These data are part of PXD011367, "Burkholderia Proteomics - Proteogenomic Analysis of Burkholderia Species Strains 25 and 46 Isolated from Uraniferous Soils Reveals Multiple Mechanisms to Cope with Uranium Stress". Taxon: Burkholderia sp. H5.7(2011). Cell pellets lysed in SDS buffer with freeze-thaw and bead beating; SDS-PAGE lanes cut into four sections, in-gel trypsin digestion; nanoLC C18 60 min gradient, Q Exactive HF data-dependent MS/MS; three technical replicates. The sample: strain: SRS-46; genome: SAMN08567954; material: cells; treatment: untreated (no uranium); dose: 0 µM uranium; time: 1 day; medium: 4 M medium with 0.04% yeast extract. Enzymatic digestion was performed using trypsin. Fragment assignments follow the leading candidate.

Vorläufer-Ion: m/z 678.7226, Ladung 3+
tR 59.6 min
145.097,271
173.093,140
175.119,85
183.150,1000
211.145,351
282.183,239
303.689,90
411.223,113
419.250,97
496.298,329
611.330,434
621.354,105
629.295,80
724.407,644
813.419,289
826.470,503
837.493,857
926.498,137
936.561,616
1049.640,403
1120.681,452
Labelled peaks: 175.119: y1 +R; 496.298: y4 +HAL; 611.330: y5 +D; 724.407: y6 +I; 837.493: y7 +L; 419.250: y7++; 936.561: y8 +V; 1049.640: y9 +L; 1120.681: y10 +A; 826.470: y15++; 621.354: y17+++ +PI; 173.093: b2 +AT; 145.097: a2; 183.150: int PI-CO; 211.145: int PI; 282.183: int PIA; 411.223: int PIAE; 629.295: int PIAESM
Candidates:
1. ATPIAESMLALVLIDHALR 99%
Elemental formula: C91H156N24O26S
Calculated mass: 2033.1343 Da
Precursor mass error: +5.7 ppm
Intensity explained: 93%
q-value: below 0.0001
Precursor neutral mass: 2033.146 Da